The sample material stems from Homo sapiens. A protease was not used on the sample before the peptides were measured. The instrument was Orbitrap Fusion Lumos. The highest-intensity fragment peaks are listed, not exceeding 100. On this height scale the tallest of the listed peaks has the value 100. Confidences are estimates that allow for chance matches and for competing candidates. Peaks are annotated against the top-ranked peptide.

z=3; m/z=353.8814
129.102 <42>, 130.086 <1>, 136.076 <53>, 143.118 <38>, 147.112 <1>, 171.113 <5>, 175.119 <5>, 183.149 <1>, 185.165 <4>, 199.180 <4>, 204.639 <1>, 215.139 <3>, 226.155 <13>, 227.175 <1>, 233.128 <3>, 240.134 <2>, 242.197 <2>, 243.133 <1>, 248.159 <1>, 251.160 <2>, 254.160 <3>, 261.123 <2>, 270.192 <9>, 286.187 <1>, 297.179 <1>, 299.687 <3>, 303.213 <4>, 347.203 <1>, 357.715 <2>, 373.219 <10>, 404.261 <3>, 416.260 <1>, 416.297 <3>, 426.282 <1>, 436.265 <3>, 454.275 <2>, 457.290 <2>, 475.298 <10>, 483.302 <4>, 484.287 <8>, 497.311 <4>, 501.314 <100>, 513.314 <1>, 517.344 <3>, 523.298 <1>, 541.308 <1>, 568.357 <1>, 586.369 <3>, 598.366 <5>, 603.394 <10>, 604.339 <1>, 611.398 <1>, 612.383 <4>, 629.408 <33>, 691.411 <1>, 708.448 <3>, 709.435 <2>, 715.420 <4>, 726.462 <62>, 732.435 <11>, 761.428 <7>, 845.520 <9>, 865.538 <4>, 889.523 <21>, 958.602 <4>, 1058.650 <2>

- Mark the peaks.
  {"129.102": "y(1)-H2O", "130.086": "y(1)-NH3", "136.076": "immonium Y", "143.118": "a(2)", "147.112": "y(1)", "171.113": "b(2)", "226.155": "PK internal", "233.128": "YP-CO internal", "248.159": "y(2)", "251.160": "y(4)(2+)", "254.160": "PR internal", "261.123": "YP internal", "297.179": "y(7)(3+)", "404.261": "y(3)", "483.302": "y(4)-H2O", "484.287": "y(4)-NH3", "501.314": "y(4)", "541.308": "b(5)-H2O", "611.398": "y(5)-H2O", "612.383": "y(5)-NH3", "629.408": "y(5)", "708.448": "y(6)-H2O", "709.435": "y(6)-NH3", "726.462": "y(6)", "889.523": "y(7)"}

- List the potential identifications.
  GLYPKPRTK (confidence 0.99)